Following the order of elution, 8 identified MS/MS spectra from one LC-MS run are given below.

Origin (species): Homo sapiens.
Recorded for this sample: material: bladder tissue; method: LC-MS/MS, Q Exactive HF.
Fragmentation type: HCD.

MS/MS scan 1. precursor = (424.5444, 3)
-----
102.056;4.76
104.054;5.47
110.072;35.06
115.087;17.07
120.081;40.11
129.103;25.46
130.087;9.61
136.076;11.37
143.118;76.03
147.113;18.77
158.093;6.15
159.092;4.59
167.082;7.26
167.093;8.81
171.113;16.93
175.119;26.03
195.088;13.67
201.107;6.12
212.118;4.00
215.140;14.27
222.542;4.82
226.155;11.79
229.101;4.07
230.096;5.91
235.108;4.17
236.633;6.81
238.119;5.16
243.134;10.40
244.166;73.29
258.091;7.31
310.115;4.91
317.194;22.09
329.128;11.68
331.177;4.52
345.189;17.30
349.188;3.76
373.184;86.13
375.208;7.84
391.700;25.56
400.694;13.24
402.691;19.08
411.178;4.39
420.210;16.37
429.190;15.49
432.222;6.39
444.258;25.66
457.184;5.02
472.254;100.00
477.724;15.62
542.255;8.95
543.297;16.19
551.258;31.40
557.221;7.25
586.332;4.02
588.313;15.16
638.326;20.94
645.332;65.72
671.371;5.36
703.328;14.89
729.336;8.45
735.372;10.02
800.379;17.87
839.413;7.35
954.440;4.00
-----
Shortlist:
* AVFDGHGGVDAAR - 0.99
Mass error: +4.7 ppm | Backbone bonds with an ion: 9 of 12 | Observed mass: 1270.611 Da
Assigned peaks: 175.119: y1, 317.194: y3, 432.222: y4, 588.313: y6, 645.332: y7, 391.700: y8^2, 839.413: y9, 420.210: y9^2, 954.440: y10, 477.724: y10^2, 551.258: y11^2, 171.113: b2, 158.093: y1-NH3, 542.255: y11-H2O^2, 143.118: a2, 310.115: internal-DGH, 457.184: internal-FDGH, 110.072: imm. H, 120.081: imm. F

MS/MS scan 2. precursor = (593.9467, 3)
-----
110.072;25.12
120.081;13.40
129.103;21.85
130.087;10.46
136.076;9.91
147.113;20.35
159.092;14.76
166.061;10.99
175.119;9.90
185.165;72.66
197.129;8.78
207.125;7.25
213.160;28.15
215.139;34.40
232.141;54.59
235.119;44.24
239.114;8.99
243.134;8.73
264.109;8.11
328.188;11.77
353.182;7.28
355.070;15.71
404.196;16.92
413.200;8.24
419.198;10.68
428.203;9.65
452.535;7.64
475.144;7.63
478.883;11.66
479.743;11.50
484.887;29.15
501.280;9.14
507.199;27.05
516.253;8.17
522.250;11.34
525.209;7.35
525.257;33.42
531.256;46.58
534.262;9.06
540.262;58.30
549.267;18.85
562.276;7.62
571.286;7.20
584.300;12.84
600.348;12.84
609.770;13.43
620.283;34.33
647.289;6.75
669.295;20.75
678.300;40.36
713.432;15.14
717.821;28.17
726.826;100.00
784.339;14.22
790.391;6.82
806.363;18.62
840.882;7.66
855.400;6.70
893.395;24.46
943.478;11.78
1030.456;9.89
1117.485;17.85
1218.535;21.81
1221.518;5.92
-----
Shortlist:
* VLDPHTSHSWLC[+57.0215]DGR - 0.99
Mass error: +1.4 ppm | Backbone bonds with an ion: 13 of 14 | Observed mass: 1778.818 Da
Assigned peaks: 175.119: y1, 232.141: y2, 507.199: y4, 620.283: y5, 806.363: y6, 893.395: y7, 1030.456: y8, 1117.485: y9, 1218.535: y10, 609.770: y10^2, 678.300: y11^2, 726.826: y12^2, 484.887: y12^3, 784.339: y13^2, 840.882: y14^2, 213.160: b2, 328.188: b3, 669.295: y11-H2O^2, 717.821: y12-H2O^2, 185.165: a2, 207.125: internal-PH-CO, 235.119: internal-PH, 239.114: internal-HT, 647.289: internal-PHTSHS, 110.072: imm. H, 159.092: imm. W

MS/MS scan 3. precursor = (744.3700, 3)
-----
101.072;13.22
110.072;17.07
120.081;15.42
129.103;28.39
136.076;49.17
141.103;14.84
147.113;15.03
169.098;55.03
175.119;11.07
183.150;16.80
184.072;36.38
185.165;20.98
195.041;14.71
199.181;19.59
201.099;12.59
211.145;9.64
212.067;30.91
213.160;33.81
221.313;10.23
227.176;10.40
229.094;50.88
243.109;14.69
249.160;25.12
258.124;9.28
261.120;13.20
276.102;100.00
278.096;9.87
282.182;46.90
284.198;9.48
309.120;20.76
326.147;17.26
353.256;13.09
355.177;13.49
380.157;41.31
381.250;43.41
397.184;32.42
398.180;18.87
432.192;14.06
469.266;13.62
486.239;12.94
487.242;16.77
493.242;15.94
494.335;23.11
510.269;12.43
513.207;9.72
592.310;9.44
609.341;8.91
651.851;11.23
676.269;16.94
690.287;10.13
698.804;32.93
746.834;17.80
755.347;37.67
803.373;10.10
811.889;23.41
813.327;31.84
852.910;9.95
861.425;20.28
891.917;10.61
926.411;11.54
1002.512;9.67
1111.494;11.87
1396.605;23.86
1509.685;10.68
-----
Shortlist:
* NNPAIVIIGNNGQIHYDHQN - 0.99
Mass error: +0.1 ppm | Backbone bonds with an ion: 14 of 19 | Observed mass: 2230.088 Da
Assigned peaks: 261.120: y2, 398.180: y3, 513.207: y4, 676.269: y5, 813.327: y6, 926.411: y7, 1111.494: y9, 1396.605: y12, 698.804: y12^2, 1509.685: y13, 755.347: y13^2, 811.889: y14^2, 861.425: y15^2, 229.094: b2, 326.147: b3, 397.184: b4, 510.269: b5, 609.341: b6, 243.109: y2-H2O, 690.287: y12-NH3^2, 746.834: y13-NH3^2, 803.373: y14-NH3^2, 852.910: y15-NH3^2, 212.067: b2-NH3, 309.120: b3-NH3, 380.157: b4-NH3, 493.242: b5-NH3, 592.310: b6-NH3, 201.099: a2, 141.103: internal-PA-CO, 169.098: internal-PA, 185.165: internal-IV-CO, 199.181: internal-II-CO, 213.160: internal-IV, 227.176: internal-II, 282.182: internal-PAI, 284.198: internal-AIV, 381.250: internal-PAIV, 494.335: internal-PAIVI, 101.072: imm. Q, 110.072: imm. H, 136.076: imm. Y

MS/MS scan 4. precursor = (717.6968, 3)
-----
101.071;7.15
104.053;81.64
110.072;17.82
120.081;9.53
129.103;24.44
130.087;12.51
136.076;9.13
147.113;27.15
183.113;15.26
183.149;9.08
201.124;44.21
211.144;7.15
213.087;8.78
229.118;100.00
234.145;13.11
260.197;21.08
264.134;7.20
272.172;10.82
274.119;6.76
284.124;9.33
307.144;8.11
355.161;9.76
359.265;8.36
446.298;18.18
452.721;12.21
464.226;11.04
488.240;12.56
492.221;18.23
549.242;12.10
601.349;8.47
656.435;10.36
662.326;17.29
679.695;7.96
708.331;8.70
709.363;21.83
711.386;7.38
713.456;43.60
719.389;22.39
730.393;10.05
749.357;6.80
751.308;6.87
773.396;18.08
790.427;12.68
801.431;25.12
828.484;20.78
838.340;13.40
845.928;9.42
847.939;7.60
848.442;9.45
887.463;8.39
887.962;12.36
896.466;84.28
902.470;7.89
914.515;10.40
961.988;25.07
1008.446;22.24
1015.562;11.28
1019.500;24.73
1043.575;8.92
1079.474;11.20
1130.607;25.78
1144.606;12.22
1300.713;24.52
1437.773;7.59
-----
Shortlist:
* IDMPDAAHGISSQDGPLSVLK - 0.99
Mass error: +0.4 ppm | Backbone bonds with an ion: 16 of 20 | Observed mass: 2150.069 Da
Assigned peaks: 147.113: y1, 260.197: y2, 359.265: y3, 446.298: y4, 656.435: y6, 713.456: y7, 828.484: y8, 1043.575: y10, 1130.607: y11, 1300.713: y13, 1437.773: y14, 719.389: y14^2, 790.427: y16^2, 847.939: y17^2, 896.466: y18^2, 961.988: y19^2, 1019.500: y20^2, 229.118: b2, 129.103: y1-H2O, 130.087: y1-NH3, 887.463: y18-H2O^2, 201.124: a2, 183.149: internal-PL-CO, 211.144: internal-PL, 213.087: internal-PD, 284.124: internal-PDA, 355.161: internal-PDAA, 492.221: internal-PDAAH, 549.242: internal-PDAAHG, 101.071: imm. Q, 104.053: imm. M, 110.072: imm. H, 848.442: y17^2 13C, 887.962: y18-H2O^2 13C
Further peaks fit a co-eluting peptide: QYETLAEMVVPR (2+, m/z 718.37): 272.172: y2, 601.349: y5, 730.393: y6, 801.431: y7, 914.515: y8, 1015.562: y9, 1144.606: y10

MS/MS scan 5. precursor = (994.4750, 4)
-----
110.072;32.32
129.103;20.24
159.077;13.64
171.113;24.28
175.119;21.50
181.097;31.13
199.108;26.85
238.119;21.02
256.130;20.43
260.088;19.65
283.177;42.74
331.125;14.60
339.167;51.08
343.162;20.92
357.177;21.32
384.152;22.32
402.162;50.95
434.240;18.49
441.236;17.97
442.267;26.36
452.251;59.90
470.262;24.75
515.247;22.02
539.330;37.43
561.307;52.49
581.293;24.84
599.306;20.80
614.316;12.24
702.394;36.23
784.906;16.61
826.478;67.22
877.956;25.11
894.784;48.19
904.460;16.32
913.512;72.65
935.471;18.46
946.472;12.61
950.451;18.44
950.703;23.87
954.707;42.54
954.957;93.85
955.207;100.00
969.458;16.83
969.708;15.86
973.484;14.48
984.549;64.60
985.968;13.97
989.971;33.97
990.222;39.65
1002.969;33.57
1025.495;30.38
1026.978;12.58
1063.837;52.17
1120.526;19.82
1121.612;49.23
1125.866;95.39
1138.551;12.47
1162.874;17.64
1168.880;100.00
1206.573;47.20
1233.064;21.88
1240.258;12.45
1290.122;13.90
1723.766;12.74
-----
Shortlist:
* TGPTLEWDNYDLREDALDDSVSSSSVHASPLASSPVR as its M+1 isotope - 0.90
Backbone bonds with an ion: 16 of 36 | Observed mass: 3973.871 Da (M+1 peak)
Assigned peaks: 175.119: y1, 826.478: y8, 913.512: y9, 984.549: y10, 1121.612: y11, 561.307: y11^2, 784.906: y16^2, 877.956: y18^2, 935.471: y19^2, 894.784: y26^3, 1025.495: y29^3, 1063.837: y30^3, 1125.866: y31^3, 1168.880: y32^3, 1206.573: y33^3, 1240.258: y34^3, 954.707: y35^4, 159.077: b2, 256.130: b3, 357.177: b4, 470.262: b5, 599.306: b6, 238.119: b3-H2O, 339.167: b4-H2O, 452.251: b5-H2O, 581.293: b6-H2O, 442.267: a5, 989.971: precursor-NH3^4, 171.113: internal-PT-CO, 181.097: internal-PT-H2O, 199.108: internal-PT, 343.162: internal-ASSP, 441.236: internal-PTLE, 110.072: imm. H, 954.957: y35^4 13C, 955.207: y35^4 13C2, 990.222: precursor-NH3^4 13C

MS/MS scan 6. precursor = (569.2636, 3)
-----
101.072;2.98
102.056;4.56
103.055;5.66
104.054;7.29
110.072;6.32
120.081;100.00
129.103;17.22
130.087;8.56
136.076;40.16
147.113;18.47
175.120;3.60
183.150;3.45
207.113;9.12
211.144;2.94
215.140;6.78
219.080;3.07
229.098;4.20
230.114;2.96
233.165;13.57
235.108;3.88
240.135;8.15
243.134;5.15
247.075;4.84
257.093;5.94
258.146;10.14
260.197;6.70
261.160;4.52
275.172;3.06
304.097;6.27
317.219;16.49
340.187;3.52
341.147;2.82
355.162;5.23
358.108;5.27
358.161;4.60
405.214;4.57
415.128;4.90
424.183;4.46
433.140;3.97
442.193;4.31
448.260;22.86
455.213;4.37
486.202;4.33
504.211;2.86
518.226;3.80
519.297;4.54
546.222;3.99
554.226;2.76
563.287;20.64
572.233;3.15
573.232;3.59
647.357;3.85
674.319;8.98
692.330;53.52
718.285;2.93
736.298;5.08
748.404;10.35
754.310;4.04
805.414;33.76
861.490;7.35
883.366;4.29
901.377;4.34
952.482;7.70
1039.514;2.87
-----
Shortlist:
* EKDMYSFLEDMGLK - 0.99
Mass error: -2.9 ppm | Backbone bonds with an ion: 11 of 13 | Observed mass: 1704.769 Da
Assigned peaks: 147.113: y1, 260.197: y2, 317.219: y3, 448.260: y4, 563.287: y5, 692.330: y6, 805.414: y7, 952.482: y8, 1039.514: y9, 258.146: b2, 504.211: b4, 754.310: b6, 901.377: b7, 129.103: y1-H2O, 130.087: y1-NH3, 674.319: y6-H2O, 240.135: b2-H2O, 355.162: b3-H2O, 486.202: b4-H2O, 736.298: b6-H2O, 883.366: b7-H2O, 102.056: a1, 207.113: internal-SF-CO, 215.140: internal-LE-CO, 219.080: internal-DM-CO, 233.165: internal-FL-CO, 235.108: internal-SF, 243.134: internal-LE, 247.075: internal-DM, 261.160: internal-FL, 304.097: internal-DMG, 358.161: internal-LED, 433.140: internal-EDMG, 104.054: imm. M, 120.081: imm. F, 136.076: imm. Y

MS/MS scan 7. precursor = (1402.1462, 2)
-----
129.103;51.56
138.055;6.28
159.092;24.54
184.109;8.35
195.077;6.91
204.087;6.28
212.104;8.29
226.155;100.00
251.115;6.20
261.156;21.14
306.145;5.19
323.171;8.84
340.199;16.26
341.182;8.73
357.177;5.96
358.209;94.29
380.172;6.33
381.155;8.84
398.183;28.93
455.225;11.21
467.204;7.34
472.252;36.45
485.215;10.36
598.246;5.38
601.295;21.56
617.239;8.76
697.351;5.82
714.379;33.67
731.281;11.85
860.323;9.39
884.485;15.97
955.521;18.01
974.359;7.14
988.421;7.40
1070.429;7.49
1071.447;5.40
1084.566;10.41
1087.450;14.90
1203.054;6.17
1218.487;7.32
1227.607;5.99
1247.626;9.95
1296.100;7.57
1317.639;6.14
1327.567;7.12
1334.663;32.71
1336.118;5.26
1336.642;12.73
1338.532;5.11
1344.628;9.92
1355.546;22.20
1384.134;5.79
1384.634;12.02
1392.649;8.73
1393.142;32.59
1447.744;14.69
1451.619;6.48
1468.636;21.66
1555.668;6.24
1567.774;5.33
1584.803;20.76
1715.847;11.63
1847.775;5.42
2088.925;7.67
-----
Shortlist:
* NPWSMDENLMHISYEAGILENPKN as its M+1 isotope - 0.90
Backbone bonds with an ion: 21 of 23 | Observed mass: 2802.278 Da (M+1 peak)
Assigned peaks: 261.156: y2, 358.209: y3, 472.252: y4, 601.295: y5, 714.379: y6, 884.485: y8, 955.521: y9, 1084.566: y10, 1247.626: y11, 1334.663: y12, 1447.744: y13, 1584.803: y14, 1715.847: y15, 1203.054: y21^2, 1296.100: y22^2, 1344.628: y23^2, 212.104: b2, 398.183: b3, 485.215: b4, 731.281: b6, 860.323: b7, 974.359: b8, 1087.450: b9, 1218.487: b10, 1355.546: b11, 1468.636: b12, 1555.668: b13, 1847.775: b15, 988.421: b17^2, 2088.925: b18, 340.199: y3-H2O, 341.182: y3-NH3, 455.225: y4-NH3, 697.351: y6-NH3, 1317.639: y12-NH3, 1567.774: y14-NH3, 1336.118: y23-NH3^2, 195.077: b2-NH3, 380.172: b3-H2O, 381.155: b3-NH3, 467.204: b4-H2O, 598.246: b5-H2O, 1070.429: b9-NH3, 1338.532: b11-NH3, 1451.619: b12-NH3, 184.109: a2, 1392.649: precursor-H2O^2, 1393.142: precursor-NH3^2, 226.155: internal-PK, 357.177: internal-ENL, 617.239: internal-PWSMD, 159.092: imm. W

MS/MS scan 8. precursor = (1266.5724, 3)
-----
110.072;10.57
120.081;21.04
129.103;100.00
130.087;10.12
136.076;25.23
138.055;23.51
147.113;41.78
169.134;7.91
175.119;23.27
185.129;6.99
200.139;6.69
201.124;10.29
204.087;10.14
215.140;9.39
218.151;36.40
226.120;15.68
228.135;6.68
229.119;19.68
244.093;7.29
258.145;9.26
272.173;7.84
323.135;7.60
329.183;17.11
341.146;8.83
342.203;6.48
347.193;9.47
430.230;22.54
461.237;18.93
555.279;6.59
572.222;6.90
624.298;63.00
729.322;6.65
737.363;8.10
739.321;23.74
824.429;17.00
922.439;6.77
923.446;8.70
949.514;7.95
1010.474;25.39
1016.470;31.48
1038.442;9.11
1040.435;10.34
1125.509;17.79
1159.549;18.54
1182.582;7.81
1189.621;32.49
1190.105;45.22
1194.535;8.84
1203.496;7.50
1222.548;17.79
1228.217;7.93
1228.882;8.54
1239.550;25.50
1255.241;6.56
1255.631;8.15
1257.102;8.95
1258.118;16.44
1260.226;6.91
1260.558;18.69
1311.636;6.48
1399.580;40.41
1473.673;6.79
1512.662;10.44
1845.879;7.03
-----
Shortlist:
* DKPVN[+0.9840]C[+57.0215]HQYDGLVELATIC[+57.0215]ALC[+57.0215]NDSALDYNEAK - 0.85
Mass error: -1.7 ppm | Backbone bonds with an ion: 14 of 32 | Observed mass: 3796.695 Da
Assigned peaks: 147.113: y1, 218.151: y2, 347.193: y3, 461.237: y4, 624.298: y5, 739.321: y6, 923.446: y8, 1010.474: y9, 1125.509: y10, 1239.550: y11, 1399.580: y12, 1512.662: y13, 555.279: b5, 1473.673: b26^2, 129.103: y1-H2O, 130.087: y1-NH3, 200.139: y2-H2O, 201.124: y2-NH3, 329.183: y3-H2O, 226.120: b2-H2O, 185.129: internal-LA, 215.140: internal-TI, 229.119: internal-VE, 244.093: internal-NE, 342.203: internal-LVE, 110.072: imm. H, 136.076: imm. Y